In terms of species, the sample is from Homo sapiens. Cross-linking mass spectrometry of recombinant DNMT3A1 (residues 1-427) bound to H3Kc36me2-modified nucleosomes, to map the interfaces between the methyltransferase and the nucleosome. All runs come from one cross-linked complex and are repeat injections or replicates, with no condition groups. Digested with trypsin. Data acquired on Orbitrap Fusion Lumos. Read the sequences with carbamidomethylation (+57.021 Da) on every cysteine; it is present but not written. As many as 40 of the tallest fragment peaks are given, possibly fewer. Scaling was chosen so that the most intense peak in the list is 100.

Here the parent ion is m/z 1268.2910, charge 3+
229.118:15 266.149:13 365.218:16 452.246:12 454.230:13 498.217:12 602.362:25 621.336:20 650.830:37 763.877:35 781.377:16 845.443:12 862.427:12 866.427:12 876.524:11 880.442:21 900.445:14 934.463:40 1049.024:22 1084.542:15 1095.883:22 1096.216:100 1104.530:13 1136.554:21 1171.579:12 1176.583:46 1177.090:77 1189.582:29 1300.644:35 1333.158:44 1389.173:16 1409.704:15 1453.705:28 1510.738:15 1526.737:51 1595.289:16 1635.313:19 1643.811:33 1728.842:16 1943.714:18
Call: VEEASPPAVQQPTDPASPTVATTPEPVGSDAGDKNATK[Acetyl] selected as M+1
How sure: 50%
Other possibilities: VEEASPPAVQQPTDPASPTVATTPEPVGSDAGDK[Acetyl]NATK selected as M+1 (10%)
These differ only in where the modification sits.
Ion assignments, taking the likeliest candidate: b(2)+ at 229.118 | internal-PPA at 266.149 | internal-PPAV at 365.218 | internal-PASPT at 454.230 | b(5)-H2O+ at 498.217 | internal-PPAVQQ at 621.336 | b(8)+ at 781.377 | b(9)-H2O+ at 862.427 | b(9)+ at 880.442 | y(22)-NH3++ at 1084.542 | b(11)+ at 1136.554 | y(24)++ at 1177.090 | y(28)-NH3++ at 1389.173 | y(32)++ at 1595.289 | y(33)-NH3++ at 1635.313 | y(33)++ at 1643.811